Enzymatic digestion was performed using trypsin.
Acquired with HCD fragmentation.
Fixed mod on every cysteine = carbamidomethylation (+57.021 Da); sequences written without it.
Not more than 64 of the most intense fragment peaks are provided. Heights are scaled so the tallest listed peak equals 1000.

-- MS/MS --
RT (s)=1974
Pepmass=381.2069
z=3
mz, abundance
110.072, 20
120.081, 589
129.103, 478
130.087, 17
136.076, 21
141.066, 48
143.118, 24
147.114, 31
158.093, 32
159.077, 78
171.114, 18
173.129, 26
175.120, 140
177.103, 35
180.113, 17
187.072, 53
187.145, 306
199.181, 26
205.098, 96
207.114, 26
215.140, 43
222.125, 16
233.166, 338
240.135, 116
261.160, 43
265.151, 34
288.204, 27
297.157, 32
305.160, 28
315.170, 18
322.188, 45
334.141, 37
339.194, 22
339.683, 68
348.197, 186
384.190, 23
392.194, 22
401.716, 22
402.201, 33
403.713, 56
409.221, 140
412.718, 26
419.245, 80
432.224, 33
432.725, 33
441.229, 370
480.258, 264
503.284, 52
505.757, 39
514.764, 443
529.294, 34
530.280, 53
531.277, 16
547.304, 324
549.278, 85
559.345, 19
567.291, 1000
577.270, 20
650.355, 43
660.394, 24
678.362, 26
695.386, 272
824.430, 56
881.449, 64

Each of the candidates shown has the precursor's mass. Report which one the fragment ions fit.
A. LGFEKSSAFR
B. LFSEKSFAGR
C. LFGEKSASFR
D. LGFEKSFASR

Chosen: C (LFGEKSASFR). Matched b and y ions by option: 10 for A, 6 for B, 13 for C and 9 for D.

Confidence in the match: very strong
Peak identities:
| m/z | ion |
|---|---|
| 120.081 | F immonium |
| 141.066 | SA-H2O internal |
| 158.093 | y1-NH3 |
| 159.077 | SA internal |
| 175.120 | y1 |
| 177.103 | FG-CO internal |
| 187.072 | GE internal |
| 205.098 | FG internal |
| 233.166 | a2 |
| 261.160 | b2 |
| 297.157 | GEK-H2O internal |
| 305.160 | y2-NH3 |
| 315.170 | GEK internal |
| 322.188 | y2 |
| 334.141 | FGE internal |
| 339.194 | y6-H2O(2+) |
| 339.683 | y6-NH3(2+) |
| 348.197 | y6(2+) |
| 392.194 | y3-NH3 |
| 402.201 | b8-NH3(2+) |
| 403.713 | y7-H2O(2+) |
| 409.221 | y3 |
| 412.718 | y7(2+) |
| 432.224 | y8-H2O(2+) |
| 432.725 | y8-H2O(2+)+i |
| 441.229 | y8(2+) |
| 480.258 | y4 |
| 505.757 | y9-H2O(2+) |
| 514.764 | y9(2+) |
| 549.278 | y5-H2O |
| 567.291 | y5 |
| 678.362 | y6-NH3 |
| 695.386 | y6 |
| 824.430 | y7 |
| 881.449 | y8 |